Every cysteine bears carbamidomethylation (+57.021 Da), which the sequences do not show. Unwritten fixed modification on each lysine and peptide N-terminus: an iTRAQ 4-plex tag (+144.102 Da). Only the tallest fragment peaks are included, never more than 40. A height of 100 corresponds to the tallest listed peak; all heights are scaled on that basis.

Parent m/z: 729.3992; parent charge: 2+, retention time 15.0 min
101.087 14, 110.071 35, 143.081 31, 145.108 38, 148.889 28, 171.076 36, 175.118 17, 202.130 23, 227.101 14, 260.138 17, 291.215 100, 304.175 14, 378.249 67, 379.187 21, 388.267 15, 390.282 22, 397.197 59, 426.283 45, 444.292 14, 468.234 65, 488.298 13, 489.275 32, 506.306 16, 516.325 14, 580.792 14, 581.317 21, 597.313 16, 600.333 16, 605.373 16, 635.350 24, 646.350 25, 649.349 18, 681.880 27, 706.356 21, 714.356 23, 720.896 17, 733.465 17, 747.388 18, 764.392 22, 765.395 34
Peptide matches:
1. DHALLEEQSK 0.90
Modifications: only the fixed ones
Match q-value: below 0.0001
Source protein: Alpha-actinin-4 (ACTN4, O43707)
Taxon: Homo sapiens
Order not shown by the fragments: none
Matched peaks:
101.087 14 (none), 110.071 35 (immonium H), 143.081 31 (none), 145.108 38 (none), 148.889 28 (none), 171.076 36 (none), 175.118 17 (none), 202.130 23 (none), 227.101 14 (none), 260.138 17 (b1), 291.215 100 (y1), 304.175 14 (none), 378.249 67 (y2), 379.187 21 (b2-H2O), 388.267 15 (none), 390.282 22 (none), 397.197 59 (b2), 426.283 45 (none), 444.292 14 (none), 468.234 65 (b3), 488.298 13 (y3-H2O), 489.275 32 (y3-NH3), 506.306 16 (y3), 516.325 14 (none), 580.792 14 (none), 581.317 21 (b4), 597.313 16 (none), 600.333 16 (none), 605.373 16 (none), 635.350 24 (y4), 646.350 25 (none), 649.349 18 (none), 681.880 27 (none), 706.356 21 (none), 714.356 23 (none), 720.896 17 (p-NH3++), 733.465 17 (none), 747.388 18 (none), 764.392 22 (y5), 765.395 34 (none)

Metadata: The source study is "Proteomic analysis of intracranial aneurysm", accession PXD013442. The biological source of the sample is Homo sapiens. Experimental condition: material: brain vessel tissue; groups in itraq mix: control and three intracranial aneurysm subgroups (pooled). Protein digestion was performed with trypsin. Instrument: LTQ Orbitrap (fragmentation by HCD).